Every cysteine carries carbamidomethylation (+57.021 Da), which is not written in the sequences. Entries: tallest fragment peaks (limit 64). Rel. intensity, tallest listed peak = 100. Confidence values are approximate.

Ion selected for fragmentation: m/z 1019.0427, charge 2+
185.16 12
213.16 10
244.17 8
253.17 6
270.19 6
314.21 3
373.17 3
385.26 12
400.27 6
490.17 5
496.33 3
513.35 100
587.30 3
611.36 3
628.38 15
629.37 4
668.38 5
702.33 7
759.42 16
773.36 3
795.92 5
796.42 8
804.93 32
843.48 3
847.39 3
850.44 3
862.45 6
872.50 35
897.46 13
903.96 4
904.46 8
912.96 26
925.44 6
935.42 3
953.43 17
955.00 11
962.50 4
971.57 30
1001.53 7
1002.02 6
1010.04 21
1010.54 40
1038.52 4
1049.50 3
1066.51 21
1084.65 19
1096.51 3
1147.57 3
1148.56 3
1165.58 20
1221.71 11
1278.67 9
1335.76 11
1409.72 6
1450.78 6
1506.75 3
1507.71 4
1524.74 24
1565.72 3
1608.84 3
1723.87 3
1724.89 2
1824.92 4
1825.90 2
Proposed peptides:
* LVTDGTDNHLVLMDLRPK, 99%
Elemental formula: C88H149N25O28S; Error: -0.8 ppm; Protein match: Serine hydroxymethyltransferase (NEMVEDRAFT_v1g129467, A7SS63); Location: 338-355; Measured neutral mass: 2036.071 Da; Stretches of unproven order: G5-T6, P17-K18
Peak identities:
y(4) 513.35
prec-NH3++ 1010.54
y(7) 872.50
y(14)++ 804.93
y(8) 971.57
y(16)++ 912.96
b(14) 1524.74
b(10) 1066.51
prec-H2O++ 1010.04
b(11) 1165.58
y(9) 1084.65
b(9) 953.43
y(6) 759.42
y(5) 628.38
b(16)++ 897.46
a(2) 185.16
y(11) 1335.76
y(10) 1221.71
b(2) 213.16
b(12) 1278.67
y(16)-NH3++ 904.46
y(14)-NH3++ 796.42
y(2) 244.17
b(7) 702.33
y(3) 400.27
a(9) 925.44
b(13) 1409.72
internal LR 270.19
y(12) 1450.78
y(15)++ 862.45
y(14)-H2O++ 795.92
y(11)++ 668.38
y(16) 1824.92
a(10) 1038.52
b(14)-NH3 1507.71
y(17)++ 962.50
y(16)-H2O++ 903.96
y(14) 1608.84
b(9)-H2O 935.42
b(11)-NH3 1148.56
b(10)-NH3 1049.50
internal VTDG 373.17
y(15) 1723.87
y(4)-NH3 496.33
y(10)++ 611.36
b(3) 314.21
b(6) 587.30
b(11)-H2O 1147.57

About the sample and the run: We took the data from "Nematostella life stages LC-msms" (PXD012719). Sampled organism(s): Nematostella vectensis. Proteolysis was carried out with trypsin. Fragmentation by HCD; spectra measured on Q Exactive.